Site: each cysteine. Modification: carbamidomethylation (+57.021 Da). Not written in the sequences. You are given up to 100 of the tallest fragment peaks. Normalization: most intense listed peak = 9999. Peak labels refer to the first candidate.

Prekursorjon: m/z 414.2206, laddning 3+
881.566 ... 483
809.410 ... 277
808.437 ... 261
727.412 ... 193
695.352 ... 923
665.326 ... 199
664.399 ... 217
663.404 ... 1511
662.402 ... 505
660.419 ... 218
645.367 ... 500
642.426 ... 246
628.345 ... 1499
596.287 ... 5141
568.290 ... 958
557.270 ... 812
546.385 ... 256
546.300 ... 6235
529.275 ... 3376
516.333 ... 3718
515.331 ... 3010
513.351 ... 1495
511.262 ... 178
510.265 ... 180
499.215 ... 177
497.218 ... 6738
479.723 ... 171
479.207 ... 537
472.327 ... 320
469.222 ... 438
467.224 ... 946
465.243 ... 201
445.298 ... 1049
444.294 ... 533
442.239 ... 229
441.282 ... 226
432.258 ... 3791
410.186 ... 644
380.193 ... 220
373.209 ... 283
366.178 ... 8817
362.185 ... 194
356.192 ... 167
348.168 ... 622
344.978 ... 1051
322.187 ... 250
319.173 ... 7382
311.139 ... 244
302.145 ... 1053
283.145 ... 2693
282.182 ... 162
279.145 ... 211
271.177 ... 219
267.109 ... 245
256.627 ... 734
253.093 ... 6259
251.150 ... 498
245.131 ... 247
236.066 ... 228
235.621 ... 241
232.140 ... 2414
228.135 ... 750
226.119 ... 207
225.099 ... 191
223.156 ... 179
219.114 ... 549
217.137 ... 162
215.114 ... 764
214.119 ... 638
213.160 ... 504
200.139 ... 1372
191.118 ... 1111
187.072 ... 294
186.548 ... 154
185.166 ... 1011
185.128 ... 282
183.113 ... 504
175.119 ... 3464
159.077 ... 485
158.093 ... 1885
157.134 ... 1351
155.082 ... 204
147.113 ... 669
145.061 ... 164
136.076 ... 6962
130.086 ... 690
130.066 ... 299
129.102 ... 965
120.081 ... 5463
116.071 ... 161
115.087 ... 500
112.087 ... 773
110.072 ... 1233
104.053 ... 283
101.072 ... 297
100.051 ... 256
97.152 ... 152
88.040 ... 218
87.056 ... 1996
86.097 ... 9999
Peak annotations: y1 +R at 175.12; y2 +G at 232.14; y3 +S at 319.17; y4 +L at 432.26; y5 +N at 546.30; y6 +V at 645.37; b2 +DH at 253.09; b3 +I at 366.18; b4 +M at 497.22; b5 +V at 596.29; b6 +V at 695.35; y1-NH3 at 158.09; y2-NH3 at 215.11; y3-NH3 at 302.15; y5-NH3 at 529.28; y6-NH3 at 628.35; y7-NH3 at 727.41; b3-H2O at 348.17; b4-H2O at 479.21; a1 at 88.04; a2 at 225.10; a4 at 469.22; a5 at 568.29; internal SG at 145.06; internal NL-CO at 200.14; internal VN at 214.12; internal IM-CO at 217.14; internal HI-CO at 223.16; internal NL at 228.14; internal IM at 245.13; internal HI at 251.15; imm L/I at 86.10; imm N at 87.06; imm M at 104.05; imm H at 110.07; imm R-NH3 at 112.09
Best hit: DHIMVVNLSGR (toss-up, 50%); else DHLMVVNLSGR (toss-up, 50%)
Precursor neutral mass: 1239.640 Da

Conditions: Species: Paracoccus denitrificans PD1222. Sample details: strain: PD1222; material: cells; time: mid-exponential phase; extract: SDS lysate, tryptic peptides (SP3). The sample was digested using trypsin. MS instrument: Q Exactive.